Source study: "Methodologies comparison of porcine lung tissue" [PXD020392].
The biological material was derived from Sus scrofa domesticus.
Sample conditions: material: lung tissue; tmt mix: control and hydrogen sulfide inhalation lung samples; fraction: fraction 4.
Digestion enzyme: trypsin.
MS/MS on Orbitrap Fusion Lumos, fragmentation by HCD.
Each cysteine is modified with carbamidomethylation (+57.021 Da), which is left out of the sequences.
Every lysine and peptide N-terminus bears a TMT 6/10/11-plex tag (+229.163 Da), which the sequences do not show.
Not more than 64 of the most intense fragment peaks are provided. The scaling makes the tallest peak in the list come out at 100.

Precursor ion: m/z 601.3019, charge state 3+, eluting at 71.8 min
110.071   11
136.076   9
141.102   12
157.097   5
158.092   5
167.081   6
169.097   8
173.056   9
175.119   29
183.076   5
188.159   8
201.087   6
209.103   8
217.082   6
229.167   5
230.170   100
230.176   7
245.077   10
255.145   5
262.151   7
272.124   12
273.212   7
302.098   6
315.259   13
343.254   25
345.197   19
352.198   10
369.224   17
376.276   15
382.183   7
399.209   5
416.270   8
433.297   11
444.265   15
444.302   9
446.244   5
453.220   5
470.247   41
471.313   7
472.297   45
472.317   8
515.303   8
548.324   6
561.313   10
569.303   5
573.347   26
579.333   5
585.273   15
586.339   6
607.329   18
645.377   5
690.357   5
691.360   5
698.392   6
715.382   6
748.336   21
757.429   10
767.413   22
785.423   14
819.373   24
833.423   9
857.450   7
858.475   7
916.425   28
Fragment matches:
mz,ion
175.119,y1
262.151,y2
399.209,y3
470.247,y4
585.273,y5
748.336,y6
819.373,y7
916.425,y8
343.254,b1
472.297,b2
698.392,b4
785.423,b5
158.092,y1-NH3
382.183,y3-NH3
453.220,y4-NH3
767.413,b5-H2O
315.259,a1
444.302,a2
573.347,a3
757.429,a5
141.102,int(PA-CO)
169.097,int(PA)
209.103,int(AH)
110.071,Imm-H
136.076,Imm-Y
230.170,tag ion
Peptide: LEEPSTPAYDAHSR (confidence 0.98)
Mods: only the fixed ones
Explained intensity: 62%
Cleavages seen: 12 of 13
Observed mass: 1800.884 Da
Stretches of unproven order: E3-P4